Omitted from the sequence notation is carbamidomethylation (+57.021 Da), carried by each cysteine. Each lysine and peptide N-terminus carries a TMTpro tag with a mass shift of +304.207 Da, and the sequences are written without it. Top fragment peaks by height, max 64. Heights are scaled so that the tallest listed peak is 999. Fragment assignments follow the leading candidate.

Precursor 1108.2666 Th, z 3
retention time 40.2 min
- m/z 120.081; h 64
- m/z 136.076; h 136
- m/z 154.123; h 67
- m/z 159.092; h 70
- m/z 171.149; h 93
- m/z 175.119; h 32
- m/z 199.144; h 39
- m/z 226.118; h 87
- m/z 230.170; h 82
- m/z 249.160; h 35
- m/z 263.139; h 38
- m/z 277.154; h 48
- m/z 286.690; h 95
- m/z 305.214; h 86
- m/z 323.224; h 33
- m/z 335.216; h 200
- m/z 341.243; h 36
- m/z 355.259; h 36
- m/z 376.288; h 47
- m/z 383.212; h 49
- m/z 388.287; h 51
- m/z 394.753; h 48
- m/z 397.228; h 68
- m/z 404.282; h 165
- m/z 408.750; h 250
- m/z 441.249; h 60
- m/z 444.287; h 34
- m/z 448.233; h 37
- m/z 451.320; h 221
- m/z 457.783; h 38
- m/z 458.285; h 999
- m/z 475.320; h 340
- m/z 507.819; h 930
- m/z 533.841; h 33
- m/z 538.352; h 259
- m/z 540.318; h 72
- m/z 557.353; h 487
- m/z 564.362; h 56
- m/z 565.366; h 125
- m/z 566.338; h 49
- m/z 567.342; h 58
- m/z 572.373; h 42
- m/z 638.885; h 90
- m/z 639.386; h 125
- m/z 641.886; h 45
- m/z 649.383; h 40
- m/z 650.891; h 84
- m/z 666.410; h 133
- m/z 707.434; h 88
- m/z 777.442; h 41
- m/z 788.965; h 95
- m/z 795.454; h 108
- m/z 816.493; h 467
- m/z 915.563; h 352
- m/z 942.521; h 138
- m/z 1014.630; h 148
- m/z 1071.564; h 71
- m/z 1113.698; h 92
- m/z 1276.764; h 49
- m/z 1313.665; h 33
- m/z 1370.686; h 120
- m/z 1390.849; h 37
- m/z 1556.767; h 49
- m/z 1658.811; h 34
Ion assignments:
451.32 y1
538.35 y2
666.41 y3
795.45 y4
942.52 y5
1071.56 y6
1313.67 y8
1370.69 y9
1556.77 y10
404.28 b1
475.32 b2
572.37 b3
816.49 b5
915.56 b6
1014.63 b7
1113.70 b8
1276.76 b9
649.38 y3-NH3
777.44 y4-H2O
376.29 a1
441.25 int. PPFV
540.32 int. PPFVV
639.39 int. PPFVVV
120.08 F immonium
136.08 Y immonium
159.09 W immonium
305.21 tag ion
Top hit: VAPPFVVVYLIYTWGNQEFEQSK [99%]
PTMs: only the fixed ones
Formula: C147[13C]14H238N30[15N]4O41
Monoisotopic mass: 3321.7935 Da
Precursor mass error: -4.7 ppm
Explained intensity: 43%
Cleavages seen: 17 of 22
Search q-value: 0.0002
Protein: Cytochrome b-c1 complex subunit 8 (Uqcrq, Q9CQ69)
Position in protein: 49-71
Measured neutral mass: 3321.778 Da

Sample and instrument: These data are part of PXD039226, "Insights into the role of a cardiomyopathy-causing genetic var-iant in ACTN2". The sample material stems from Mus musculus. Conditions of this sample: strain: C57BL/6J; material: embryonic heart ventricle; time: embryonic day 15.5; multiplexed genotypes: wild type and homozygous Actn2 p.Met228Thr (6 each). The proteins were cleaved with trypsin. The mass spectrometer used for acquisition was Q Exactive HF.